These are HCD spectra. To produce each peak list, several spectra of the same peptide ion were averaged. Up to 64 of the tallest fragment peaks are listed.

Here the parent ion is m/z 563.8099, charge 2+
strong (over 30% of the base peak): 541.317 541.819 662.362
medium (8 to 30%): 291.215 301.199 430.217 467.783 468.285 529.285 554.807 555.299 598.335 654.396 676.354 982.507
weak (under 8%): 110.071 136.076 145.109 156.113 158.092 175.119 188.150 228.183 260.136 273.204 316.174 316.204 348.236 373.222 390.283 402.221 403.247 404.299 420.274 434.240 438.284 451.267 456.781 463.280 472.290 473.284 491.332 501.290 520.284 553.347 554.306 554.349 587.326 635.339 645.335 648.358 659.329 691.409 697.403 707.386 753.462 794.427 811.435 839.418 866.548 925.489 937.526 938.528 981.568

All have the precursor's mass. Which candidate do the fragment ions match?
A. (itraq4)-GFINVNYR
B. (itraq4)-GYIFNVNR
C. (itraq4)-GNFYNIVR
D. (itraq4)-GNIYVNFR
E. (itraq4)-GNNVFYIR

Option: E; peptide: (itraq4)-GNNVFYIR. Matching b and y ions: 2 for A, 2 for B, 4 for C, 5 for D and 10 for E.

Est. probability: 0.99
Matched peaks: 175.12 y1 | 451.27 y3 | 598.34 y4 | 697.40 y5 | 925.49 y7 | 316.17 b2 | 430.22 b3 | 529.29 b4 | 676.35 b5 | 839.42 b6 | 158.09 y1-17 | 434.24 y3-17 | 794.43 y6-17 | 659.33 b5-17 | 402.22 a3 | 501.29 a4 | 648.36 a5 | 554.81 p-18(2+) | 555.30 p-17(2+) | 136.08 Y immonium | 145.11 whole tag